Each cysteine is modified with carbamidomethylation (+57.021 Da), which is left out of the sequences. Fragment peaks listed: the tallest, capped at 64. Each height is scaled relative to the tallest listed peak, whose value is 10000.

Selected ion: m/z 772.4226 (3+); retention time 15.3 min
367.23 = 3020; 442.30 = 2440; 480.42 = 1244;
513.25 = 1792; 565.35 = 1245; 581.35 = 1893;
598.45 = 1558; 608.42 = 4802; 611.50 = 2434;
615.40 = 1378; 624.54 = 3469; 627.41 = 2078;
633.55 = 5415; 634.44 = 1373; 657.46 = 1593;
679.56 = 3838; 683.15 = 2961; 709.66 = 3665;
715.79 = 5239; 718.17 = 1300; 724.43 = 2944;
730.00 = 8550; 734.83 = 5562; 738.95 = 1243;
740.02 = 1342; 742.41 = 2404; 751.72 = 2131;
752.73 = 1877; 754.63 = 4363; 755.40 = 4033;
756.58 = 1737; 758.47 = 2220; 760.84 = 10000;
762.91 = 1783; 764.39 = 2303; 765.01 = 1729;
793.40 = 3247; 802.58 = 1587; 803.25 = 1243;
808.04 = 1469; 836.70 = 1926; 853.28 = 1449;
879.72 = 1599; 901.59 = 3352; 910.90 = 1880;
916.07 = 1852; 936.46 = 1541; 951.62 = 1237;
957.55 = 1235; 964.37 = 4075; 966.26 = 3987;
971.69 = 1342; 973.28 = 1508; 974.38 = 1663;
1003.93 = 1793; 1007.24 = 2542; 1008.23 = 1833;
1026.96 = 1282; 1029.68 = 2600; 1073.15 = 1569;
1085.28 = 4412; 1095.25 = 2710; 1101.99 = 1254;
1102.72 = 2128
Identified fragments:
mz,ion
627.41,y5
633.55,y12++
683.15,y13++ +V
751.72,y14++ +H
973.28,y18++
1029.68,y19++ +L
1073.15,y20++ +S
715.79,y20+++
734.83,y21+++ +G
951.62,b9
901.59,b18++
966.26,b19++ +E
1085.28,b21++ +TH
Peptide: IGSLDNITHVPGGGNKKIETHK
Confidence in the match: 0.99
Mods: none
Formula: C100H167N31O32
Precursor error: +2.9 ppm
Intensity explained: 25%
Backbone bonds with an ion: 11 of 21
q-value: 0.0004

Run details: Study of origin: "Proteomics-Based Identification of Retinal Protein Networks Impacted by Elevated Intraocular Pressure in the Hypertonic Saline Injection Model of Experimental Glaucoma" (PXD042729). The sample under study is from Rattus norvegicus. Conditions of this sample: strain: Brown Norway; material: retina; health: ocular hypertension; treatment: hypertonic saline episcleral vein injection; time: 3 weeks after ocular hypertension. The protease used was trypsin. Run on LTQ Orbitrap Velos. MS2 resolution: low (0.5 m/z tolerance).